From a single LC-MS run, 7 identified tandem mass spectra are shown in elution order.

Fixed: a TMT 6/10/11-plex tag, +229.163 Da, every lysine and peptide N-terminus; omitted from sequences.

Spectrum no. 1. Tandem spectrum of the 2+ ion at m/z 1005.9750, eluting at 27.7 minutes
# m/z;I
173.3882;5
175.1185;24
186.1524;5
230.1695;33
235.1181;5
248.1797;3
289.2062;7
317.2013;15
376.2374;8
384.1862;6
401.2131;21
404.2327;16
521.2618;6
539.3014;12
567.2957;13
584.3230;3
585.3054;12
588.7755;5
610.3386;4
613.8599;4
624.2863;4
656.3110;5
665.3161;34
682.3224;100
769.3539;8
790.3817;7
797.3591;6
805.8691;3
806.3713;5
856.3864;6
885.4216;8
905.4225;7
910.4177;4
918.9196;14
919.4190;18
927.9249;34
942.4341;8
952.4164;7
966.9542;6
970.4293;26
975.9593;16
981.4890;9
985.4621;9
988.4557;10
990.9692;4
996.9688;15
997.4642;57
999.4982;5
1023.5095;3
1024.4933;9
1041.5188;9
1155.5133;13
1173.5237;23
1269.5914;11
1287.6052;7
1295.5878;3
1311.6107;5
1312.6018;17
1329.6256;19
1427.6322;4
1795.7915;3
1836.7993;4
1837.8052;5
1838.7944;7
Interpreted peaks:
  175.1185 y1
  401.2131 y3
  1041.5188 y8
  521.2618 y8++
  1329.6256 y11
  665.3161 y11++
  317.2013 b1
  404.2327 b2
  567.2957 b3
  682.3224 b4
  769.3539 b5
  856.3864 b6
  970.4293 b7
  805.8691 b12++
  918.9196 b14++
  384.1862 y3-NH3
  790.3817 y6-NH3
  1023.5095 y8-H2O
  1024.4933 y8-NH3
  1311.6107 y11-H2O
  1312.6018 y11-NH3
  656.3110 y11-H2O++
  1427.6322 y12-NH3
  952.4164 b7-H2O
  797.3591 b12-NH3++
  289.2062 a1
  376.2374 a2
  539.3014 a3
  942.4341 a7
  996.9688 precursor-H2O++
  997.4642 precursor-NH3++
  235.1181 int(PH)
  230.1695 intact tag
  806.3713 b12++ M+1
  919.4190 b14++ M+1
Putative IDs:
1. SSYDSSNPHSYRPER, 99%
Theoretical neutral mass: 2009.9394 Da
Cleavages seen: 9 of 14
Taxon: Drosophila melanogaster
Precursor neutral mass: 2009.935 Da

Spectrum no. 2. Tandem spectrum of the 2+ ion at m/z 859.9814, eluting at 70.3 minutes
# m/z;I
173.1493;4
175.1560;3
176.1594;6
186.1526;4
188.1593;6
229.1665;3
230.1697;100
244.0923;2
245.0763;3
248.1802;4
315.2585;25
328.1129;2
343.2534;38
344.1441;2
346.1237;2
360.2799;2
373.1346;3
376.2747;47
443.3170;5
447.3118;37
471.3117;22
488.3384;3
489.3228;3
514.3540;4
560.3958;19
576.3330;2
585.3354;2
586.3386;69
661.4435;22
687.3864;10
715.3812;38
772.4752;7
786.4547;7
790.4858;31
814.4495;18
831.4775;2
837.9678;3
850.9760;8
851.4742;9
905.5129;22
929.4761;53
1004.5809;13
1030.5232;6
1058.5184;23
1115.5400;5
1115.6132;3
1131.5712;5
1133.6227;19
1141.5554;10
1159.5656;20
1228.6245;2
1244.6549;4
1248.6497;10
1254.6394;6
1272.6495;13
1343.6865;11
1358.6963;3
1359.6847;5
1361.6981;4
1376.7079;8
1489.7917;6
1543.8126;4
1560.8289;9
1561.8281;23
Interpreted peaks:
  376.2747 y1
  447.3118 y2
  560.3958 y3
  661.4435 y4
  790.4858 y5
  905.5129 y6
  1004.5809 y7
  1133.6227 y8
  1248.6497 y9
  1376.7079 y10
  343.2534 b1
  471.3117 b2
  586.3386 b3
  715.3812 b4
  814.4495 b5
  929.4761 b6
  1058.5184 b7
  1159.5656 b8
  1272.6495 b9
  1343.6865 b10
  772.4752 y5-H2O
  1115.6132 y8-H2O
  1358.6963 y10-H2O
  1359.6847 y10-NH3
  1141.5554 b8-H2O
  1254.6394 b9-H2O
  315.2585 a1
  443.3170 a2
  687.3864 a4
  786.4547 a5
  1030.5232 a7
  1131.5712 a8
  1244.6549 a9
  850.9760 precursor-H2O++
  851.4742 precursor-NH3++
  244.0923 int(QD)
  245.0763 int(DE)
  328.1129 int(DET-H2O)
  344.1441 int(DEV)
  346.1237 int(DET)
  373.1346 int(QDE)
  230.1697 intact tag
Putative IDs:
1. LQDEVDETLAK, 99%
Theoretical neutral mass: 1717.9504 Da
Cleavages seen: 10 of 10
Taxon: Drosophila melanogaster
Precursor neutral mass: 1717.948 Da

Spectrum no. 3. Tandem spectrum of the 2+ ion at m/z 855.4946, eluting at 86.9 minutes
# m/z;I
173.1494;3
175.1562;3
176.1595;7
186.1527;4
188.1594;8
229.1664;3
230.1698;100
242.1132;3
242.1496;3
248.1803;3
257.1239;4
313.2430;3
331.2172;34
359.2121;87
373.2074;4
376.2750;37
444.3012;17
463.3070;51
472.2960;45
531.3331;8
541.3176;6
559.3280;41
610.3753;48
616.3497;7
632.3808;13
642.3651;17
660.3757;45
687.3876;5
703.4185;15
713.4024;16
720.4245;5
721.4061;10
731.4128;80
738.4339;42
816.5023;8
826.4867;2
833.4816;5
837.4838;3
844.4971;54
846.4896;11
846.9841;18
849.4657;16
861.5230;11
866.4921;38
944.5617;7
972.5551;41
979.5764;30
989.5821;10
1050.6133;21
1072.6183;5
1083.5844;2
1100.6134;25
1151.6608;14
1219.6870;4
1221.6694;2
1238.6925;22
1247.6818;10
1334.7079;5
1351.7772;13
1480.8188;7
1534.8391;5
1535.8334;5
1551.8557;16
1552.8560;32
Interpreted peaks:
  376.2750 y1
  463.3070 y2
  610.3753 y3
  738.4339 y4
  866.4921 y5
  979.5764 y6
  1050.6133 y7
  1151.6608 y8
  1238.6925 y9
  1351.7772 y10
  359.2121 b1
  472.2960 b2
  559.3280 b3
  660.3757 b4
  731.4128 b5
  844.4971 b6
  972.5551 b7
  1100.6134 b8
  1247.6818 b9
  1334.7079 b10
  720.4245 y4-H2O
  721.4061 y4-NH3
  849.4657 y5-NH3
  1221.6694 y9-NH3
  541.3176 b3-H2O
  642.3651 b4-H2O
  713.4024 b5-H2O
  826.4867 b6-H2O
  1083.5844 b8-NH3
  331.2172 a1
  444.3012 a2
  531.3331 a3
  632.3808 a4
  703.4185 a5
  816.5023 a6
  944.5617 a7
  1072.6183 a8
  1219.6870 a9
  846.4896 precursor-H2O++
  846.9841 precursor-NH3++
  242.1496 int(LQ)
  257.1239 int(QQ)
  373.2074 int(LSTA)
  230.1698 intact tag
Putative IDs:
1. ELSTALQQFSK, 99%
Theoretical neutral mass: 1708.9765 Da
Cleavages seen: 10 of 10
Taxon: Drosophila melanogaster
Precursor neutral mass: 1708.975 Da

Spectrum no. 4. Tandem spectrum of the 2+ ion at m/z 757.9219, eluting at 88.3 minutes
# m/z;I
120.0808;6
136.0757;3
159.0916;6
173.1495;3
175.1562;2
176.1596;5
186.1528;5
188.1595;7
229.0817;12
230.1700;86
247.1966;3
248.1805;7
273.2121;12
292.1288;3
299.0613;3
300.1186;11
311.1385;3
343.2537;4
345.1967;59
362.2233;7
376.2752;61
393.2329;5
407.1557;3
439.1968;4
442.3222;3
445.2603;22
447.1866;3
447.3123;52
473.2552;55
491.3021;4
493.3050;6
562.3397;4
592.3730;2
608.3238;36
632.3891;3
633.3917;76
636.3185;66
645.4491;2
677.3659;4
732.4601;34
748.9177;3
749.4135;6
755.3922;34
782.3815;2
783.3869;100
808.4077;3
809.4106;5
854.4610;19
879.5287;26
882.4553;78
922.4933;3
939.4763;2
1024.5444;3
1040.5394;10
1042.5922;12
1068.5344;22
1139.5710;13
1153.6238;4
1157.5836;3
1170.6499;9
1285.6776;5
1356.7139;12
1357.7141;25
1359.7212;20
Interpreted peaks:
  376.2752 y1
  447.3123 y2
  633.3917 y3
  732.4601 y4
  879.5287 y5
  1042.5922 y6
  1170.6499 y7
  345.1967 b1
  473.2552 b2
  636.3185 b3
  783.3869 b4
  882.4553 b5
  1068.5344 b6
  1139.5710 b7
  1153.6238 y7-NH3
  445.2603 a2
  608.3238 a3
  755.3922 a4
  854.4610 a5
  1040.5394 a6
  748.9177 precursor-H2O++
  749.4135 precursor-NH3++
  292.1288 int(QY)
  311.1385 int(YF)
  439.1968 int(QYF)
  120.0808 imm F
  136.0757 imm Y
  159.0916 imm W
  230.1700 intact tag
Putative IDs:
1. DQYFVWAK, 99%
Theoretical neutral mass: 1513.8335 Da
Cleavages seen: 7 of 7
Taxon: Drosophila melanogaster
Precursor neutral mass: 1513.829 Da

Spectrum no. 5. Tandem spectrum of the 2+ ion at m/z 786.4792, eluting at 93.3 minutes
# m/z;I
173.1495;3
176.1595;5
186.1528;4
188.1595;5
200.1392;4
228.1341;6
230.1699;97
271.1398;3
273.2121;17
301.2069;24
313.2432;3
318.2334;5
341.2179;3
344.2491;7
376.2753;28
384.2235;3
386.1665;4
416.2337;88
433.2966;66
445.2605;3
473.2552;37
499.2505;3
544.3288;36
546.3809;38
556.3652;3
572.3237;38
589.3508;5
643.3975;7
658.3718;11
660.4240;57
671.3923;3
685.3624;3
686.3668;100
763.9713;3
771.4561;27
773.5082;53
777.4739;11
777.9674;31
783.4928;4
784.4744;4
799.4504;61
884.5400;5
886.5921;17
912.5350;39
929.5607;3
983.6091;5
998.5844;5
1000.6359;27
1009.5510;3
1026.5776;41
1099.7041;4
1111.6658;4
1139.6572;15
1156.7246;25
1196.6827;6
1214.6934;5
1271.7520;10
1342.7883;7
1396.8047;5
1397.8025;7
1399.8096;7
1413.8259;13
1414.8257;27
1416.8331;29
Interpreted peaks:
  376.2753 y1
  433.2966 y2
  546.3809 y3
  660.4240 y4
  773.5082 y5
  886.5921 y6
  1000.6359 y7
  1099.7041 y8
  1156.7246 y9
  1271.7520 y10
  301.2069 b1
  416.2337 b2
  473.2552 b3
  572.3237 b4
  686.3668 b5
  799.4504 b6
  912.5350 b7
  1026.5776 b8
  1139.6572 b9
  1196.6827 b10
  643.3975 y4-NH3
  983.6091 y7-NH3
  1009.5510 b8-NH3
  273.2121 a1
  445.2605 a3
  544.3288 a4
  658.3718 a5
  771.4561 a6
  884.5400 a7
  998.5844 a8
  1111.6658 a9
  777.4739 precursor-H2O++
  777.9674 precursor-NH3++
  200.1392 int(NI-CO)
  228.1341 int(NI)
  271.1398 int(GVN)
  341.2179 int(NIL)
  384.2235 int(GVNI)
  386.1665 int(DGVN)
  230.1699 intact tag
Putative IDs:
1. ADGVNILNLGK, 99%
Theoretical neutral mass: 1570.9448 Da
Cleavages seen: 10 of 10
Precursor neutral mass: 1570.944 Da

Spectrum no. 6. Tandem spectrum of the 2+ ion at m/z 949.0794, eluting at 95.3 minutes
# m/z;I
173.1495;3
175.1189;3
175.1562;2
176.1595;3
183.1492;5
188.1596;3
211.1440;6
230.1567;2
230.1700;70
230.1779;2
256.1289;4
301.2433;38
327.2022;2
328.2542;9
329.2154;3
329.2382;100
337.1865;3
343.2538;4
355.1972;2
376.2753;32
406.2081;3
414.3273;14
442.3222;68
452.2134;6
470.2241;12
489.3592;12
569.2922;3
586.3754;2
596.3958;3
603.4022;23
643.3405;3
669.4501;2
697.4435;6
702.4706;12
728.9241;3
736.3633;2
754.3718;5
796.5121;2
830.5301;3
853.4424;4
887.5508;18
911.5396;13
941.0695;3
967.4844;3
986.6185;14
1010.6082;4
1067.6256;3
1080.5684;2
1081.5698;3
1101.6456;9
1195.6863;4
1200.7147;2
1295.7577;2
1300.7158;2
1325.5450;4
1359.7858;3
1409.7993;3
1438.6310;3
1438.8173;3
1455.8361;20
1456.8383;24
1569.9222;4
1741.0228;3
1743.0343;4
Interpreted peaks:
  376.2753 y1
  489.3592 y2
  603.4022 y3
  702.4706 y4
  830.5301 y5
  887.5508 y6
  986.6185 y7
  1101.6456 y8
  1200.7147 y9
  1455.8361 y12
  329.2382 b1
  442.3222 b2
  596.3958 b4
  697.4435 b5
  796.5121 b6
  911.5396 b7
  1010.6082 b8
  1067.6256 b9
  1195.6863 b10
  586.3754 y3-NH3
  1438.8173 y12-NH3
  301.2433 a1
  414.3273 a2
  669.4501 a5
  183.1492 int(IP-CO)
  211.1440 int(IP)
  256.1289 int(PGT)
  327.2022 int(VNI)
  355.1972 int(PGTV)
  470.2241 int(PGTVD)
  569.2922 int(PGTVDV)
  230.1700 intact tag
  1456.8383 y12 M+1
Putative IDs:
1. VIPGTVDVGQVNIK, 99%
Theoretical neutral mass: 1896.1450 Da
Cleavages seen: 12 of 13
Taxon: Drosophila melanogaster
Precursor neutral mass: 1896.144 Da

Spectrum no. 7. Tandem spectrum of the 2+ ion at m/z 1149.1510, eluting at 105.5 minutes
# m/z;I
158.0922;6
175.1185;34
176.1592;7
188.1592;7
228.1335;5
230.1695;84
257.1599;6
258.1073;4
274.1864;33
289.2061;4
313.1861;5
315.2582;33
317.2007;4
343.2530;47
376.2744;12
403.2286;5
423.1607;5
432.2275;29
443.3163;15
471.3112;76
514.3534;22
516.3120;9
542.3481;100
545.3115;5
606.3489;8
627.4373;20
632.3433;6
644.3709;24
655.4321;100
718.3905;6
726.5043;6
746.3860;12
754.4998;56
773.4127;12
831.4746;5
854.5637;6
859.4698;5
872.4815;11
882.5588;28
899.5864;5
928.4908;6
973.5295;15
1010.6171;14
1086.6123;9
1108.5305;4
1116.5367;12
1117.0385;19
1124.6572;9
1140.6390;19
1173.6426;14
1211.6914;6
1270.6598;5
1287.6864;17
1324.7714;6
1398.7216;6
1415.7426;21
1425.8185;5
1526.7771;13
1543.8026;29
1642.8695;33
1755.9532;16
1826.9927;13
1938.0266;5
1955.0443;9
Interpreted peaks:
  175.1185 y1
  274.1864 y2
  403.2286 y3
  516.3120 y4
  644.3709 y5
  773.4127 y6
  872.4815 y7
  973.5295 y8
  1086.6123 y9
  1173.6426 y10
  1287.6864 y11
  1415.7426 y12
  1543.8026 y13
  1642.8695 y14
  1755.9532 y15
  1826.9927 y16
  1955.0443 y17
  343.2530 b1
  471.3112 b2
  542.3481 b3
  655.4321 b4
  754.4998 b5
  882.5588 b6
  1010.6171 b7
  1124.6572 b8
  1211.6914 b9
  1324.7714 b10
  1425.8185 b11
  158.0922 y1-NH3
  257.1599 y2-NH3
  1270.6598 y11-NH3
  1398.7216 y12-NH3
  1526.7771 y13-NH3
  1938.0266 y17-NH3
  315.2582 a1
  443.3163 a2
  514.3534 a3
  627.4373 a4
  726.5043 a5
  854.5637 a6
  1140.6390 precursor-NH3++
  228.1335 int(VQ)
  258.1073 int(EQ)
  313.1861 int(QAI)
  230.1695 intact tag
Putative IDs:
1. LQAIVQQNSLTVEQLEVR, 99%
Theoretical neutral mass: 2296.2953 Da
Cleavages seen: 17 of 17
Taxon: Drosophila melanogaster
Precursor neutral mass: 2296.287 Da

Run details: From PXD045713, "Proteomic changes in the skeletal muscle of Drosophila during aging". Taxonomy: Drosophila melanogaster. Proteins were proteolysed with trypsin. Peptides were fragmented with HCD and the spectra were recorded on Orbitrap Fusion.